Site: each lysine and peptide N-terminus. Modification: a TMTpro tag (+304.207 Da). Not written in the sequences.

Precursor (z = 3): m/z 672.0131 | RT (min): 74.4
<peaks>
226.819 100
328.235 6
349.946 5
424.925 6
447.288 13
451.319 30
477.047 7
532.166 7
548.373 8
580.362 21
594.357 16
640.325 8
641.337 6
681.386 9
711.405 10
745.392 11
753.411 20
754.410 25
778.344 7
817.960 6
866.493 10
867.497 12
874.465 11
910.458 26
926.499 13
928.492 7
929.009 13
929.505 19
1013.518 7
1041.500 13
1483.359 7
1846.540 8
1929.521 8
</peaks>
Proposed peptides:
- AAFSNDMVYMEK (confidence 99%)
Precursor error: -1.1 ppm | Cleavages seen: 9 of 11 | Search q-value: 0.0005 | Measured neutral mass: 2013.017 Da | Order not fixed by the main ion series: A1-A2, N5-D6
Fragment matches:
| m/z | ion |
|---|---|
| 451.319 | y1 |
| 580.362 | y2 |
| 711.405 | y3 |
| 874.465 | y4 |
| 447.288 | b2 |
| 594.357 | b3 |
| 681.386 | b4 |
| 910.458 | b6 |
| 1041.500 | b7 |

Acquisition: Cleavage enzyme: trypsin. MS instrument: Orbitrap Fusion Lumos.